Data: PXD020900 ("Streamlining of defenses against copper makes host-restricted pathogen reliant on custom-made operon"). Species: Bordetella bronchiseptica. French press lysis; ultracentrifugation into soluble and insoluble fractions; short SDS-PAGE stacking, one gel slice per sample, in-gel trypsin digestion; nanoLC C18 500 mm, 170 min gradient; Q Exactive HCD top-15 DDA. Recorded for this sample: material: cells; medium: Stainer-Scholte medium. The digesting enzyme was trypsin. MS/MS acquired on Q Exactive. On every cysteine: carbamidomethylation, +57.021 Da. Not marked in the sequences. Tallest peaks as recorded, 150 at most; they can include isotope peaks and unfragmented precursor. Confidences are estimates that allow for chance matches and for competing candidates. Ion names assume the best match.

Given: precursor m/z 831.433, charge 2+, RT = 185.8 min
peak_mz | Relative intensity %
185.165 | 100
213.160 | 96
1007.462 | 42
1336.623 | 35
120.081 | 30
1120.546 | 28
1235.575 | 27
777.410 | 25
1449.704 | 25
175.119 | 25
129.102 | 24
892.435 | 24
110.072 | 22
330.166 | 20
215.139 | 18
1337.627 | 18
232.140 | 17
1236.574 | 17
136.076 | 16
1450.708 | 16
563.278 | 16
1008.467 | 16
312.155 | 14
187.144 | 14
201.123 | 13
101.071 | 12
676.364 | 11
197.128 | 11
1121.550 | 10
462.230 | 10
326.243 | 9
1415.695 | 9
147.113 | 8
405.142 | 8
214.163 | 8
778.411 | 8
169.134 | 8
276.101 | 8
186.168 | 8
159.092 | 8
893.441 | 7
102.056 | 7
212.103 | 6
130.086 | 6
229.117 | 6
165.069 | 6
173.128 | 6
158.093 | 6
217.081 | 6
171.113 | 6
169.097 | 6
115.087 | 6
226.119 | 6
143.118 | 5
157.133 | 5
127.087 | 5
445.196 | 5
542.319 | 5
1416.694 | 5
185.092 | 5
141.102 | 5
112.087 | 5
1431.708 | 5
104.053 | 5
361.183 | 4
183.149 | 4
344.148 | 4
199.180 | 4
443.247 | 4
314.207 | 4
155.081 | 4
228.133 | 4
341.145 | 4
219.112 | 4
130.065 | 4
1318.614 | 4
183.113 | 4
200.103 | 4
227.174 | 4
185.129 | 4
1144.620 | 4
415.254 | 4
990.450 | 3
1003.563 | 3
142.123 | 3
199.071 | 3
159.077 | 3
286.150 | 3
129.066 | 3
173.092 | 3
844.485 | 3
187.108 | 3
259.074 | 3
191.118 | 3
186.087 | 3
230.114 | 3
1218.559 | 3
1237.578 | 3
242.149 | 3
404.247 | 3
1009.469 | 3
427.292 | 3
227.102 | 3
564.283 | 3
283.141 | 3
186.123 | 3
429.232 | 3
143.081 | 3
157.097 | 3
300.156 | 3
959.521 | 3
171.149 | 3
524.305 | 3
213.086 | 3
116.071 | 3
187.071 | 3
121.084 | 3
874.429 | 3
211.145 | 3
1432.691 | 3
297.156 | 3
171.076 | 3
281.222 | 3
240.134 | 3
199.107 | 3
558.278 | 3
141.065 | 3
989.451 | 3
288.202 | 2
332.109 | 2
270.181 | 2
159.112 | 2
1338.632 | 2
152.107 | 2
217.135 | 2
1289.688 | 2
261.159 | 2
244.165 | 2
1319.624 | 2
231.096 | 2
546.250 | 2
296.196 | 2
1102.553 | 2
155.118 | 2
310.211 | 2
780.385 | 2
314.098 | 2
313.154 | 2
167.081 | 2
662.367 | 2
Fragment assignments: 102.056 Imm-E; 112.087 Imm-R-NH3; 158.093 y1-NH3; 159.077 int(EG-CO); 175.119 y1; 185.165 a2; 186.168 a2 isotope; 187.071 int(EG); 187.144 int(LT-CO); 197.128 int(LT-H2O); 199.071 int(TD-H2O); 201.123 int(DI-CO); 213.086 int(TE-H2O); 213.160 b2; 214.163 b2 isotope; 215.139 int(LT); 217.081 int(TD); 229.117 int(DI); 231.096 int(TE); 232.140 y2; 296.196 int(VLT-H2O); 312.155 int(LTD-H2O); 314.098 int(DDT-H2O); 314.207 int(VLT); 326.243 b3; 330.166 int(LTD); 332.109 int(DDT); 361.183 y3; 427.292 b4; 429.232 int(VLTD); 443.247 int(LTDI); 445.196 int(TDID); 462.230 y4; 524.305 b5-H2O; 542.319 b5; 546.250 y5-NH3; 563.278 y5; 564.283 y5 isotope; 676.364 y6; 777.410 y7; 778.411 y7 isotope; 874.429 y8-H2O; 892.435 y8; 893.441 y8 isotope; 989.451 y9-H2O; 1007.462 y9; 1008.467 y9 isotope; 1009.469 y9 2nd isotope; 1120.546 y10; 1121.550 y10 isotope; 1235.575 y11; 1236.574 y11 isotope; 1237.578 y11 2nd isotope; 1318.614 y12-H2O; 1319.624 y12-H2O isotope; 1336.623 y12; 1337.627 y12 isotope; 1338.632 y12 2nd isotope; 1432.691 y13-NH3; 1449.704 y13; 1450.708 y13 isotope
Candidate sequences:
1. IVLTDIDDTLTTEGR, probability 0.99
PTMs: none | Calculated monoisotopic mass: 1660.8519 Da | Share of listed intensity explained: 65% | Taxon: Bordetella bronchiseptica | Precursor neutral mass: 1660.851 Da